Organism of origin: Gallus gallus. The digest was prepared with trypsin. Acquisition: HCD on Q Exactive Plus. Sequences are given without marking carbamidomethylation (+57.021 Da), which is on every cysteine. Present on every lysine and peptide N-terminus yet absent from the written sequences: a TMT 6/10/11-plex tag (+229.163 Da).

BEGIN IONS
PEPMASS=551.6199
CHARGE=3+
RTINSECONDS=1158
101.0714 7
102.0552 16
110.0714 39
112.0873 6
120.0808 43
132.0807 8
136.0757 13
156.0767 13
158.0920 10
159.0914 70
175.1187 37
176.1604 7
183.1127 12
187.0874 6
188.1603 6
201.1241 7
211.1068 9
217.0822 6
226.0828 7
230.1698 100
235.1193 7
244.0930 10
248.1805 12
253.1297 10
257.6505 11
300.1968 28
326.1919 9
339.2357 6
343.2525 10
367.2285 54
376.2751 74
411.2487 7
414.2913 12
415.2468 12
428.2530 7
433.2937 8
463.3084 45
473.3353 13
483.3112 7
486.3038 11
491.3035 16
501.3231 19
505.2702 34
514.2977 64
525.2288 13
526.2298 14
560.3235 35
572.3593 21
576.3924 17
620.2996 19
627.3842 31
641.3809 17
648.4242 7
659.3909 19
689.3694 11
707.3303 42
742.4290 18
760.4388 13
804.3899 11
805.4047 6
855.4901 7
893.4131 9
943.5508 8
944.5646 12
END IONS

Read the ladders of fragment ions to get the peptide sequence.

In neutral form, the 3+ precursor at m/z 551.6199 has a mass of 1651.838 Da.

y series, read from the C-terminus, starting from water plus a proton (19.018):
y1 175.1187: +156.1009 = R
y 505.2702: +330.1515 = an unread stretch
y 620.2996: +115.0294 = D
y 707.3303: +87.0307 = S
y 893.4131: +186.0828 = W
Spacing between the final y ion and MH+: 759.43 = an unread stretch

b series (read from the N-terminus; start 1.007, a proton):
b1 343.2525: +342.2452 = L/I with the terminal +229.16
b2 414.2913: +71.0388 = A
b3 501.3231: +87.0318 = S
b4 572.3593: +71.0362 = A
b5 659.3909: +87.0316 = S
b6 760.4388: +101.0479 = T

Partial sequence: LASASTWSD<gap 330.1515>R. L is written for L/I.

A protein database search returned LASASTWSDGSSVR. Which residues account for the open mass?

330.1515 = GSSV (calculated 330.154)
The whole peptide comes to 1651.837 Da, against 1651.838 measured.

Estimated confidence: 0.99
Fragment ions:
112.0873  imm. R-NH3
158.0920  y1-NH3+
159.0914  imm. W
175.1187  y1+
230.1698  intact tag
343.2525  b1+
414.2913  b2+
483.3112  b3-H2O+
501.3231  b3+
505.2702  y5+
572.3593  b4+
620.2996  y6+
641.3809  b5-H2O+
659.3909  b5+
707.3303  y7+
742.4290  b6-H2O+
760.4388  b6+
893.4131  y8+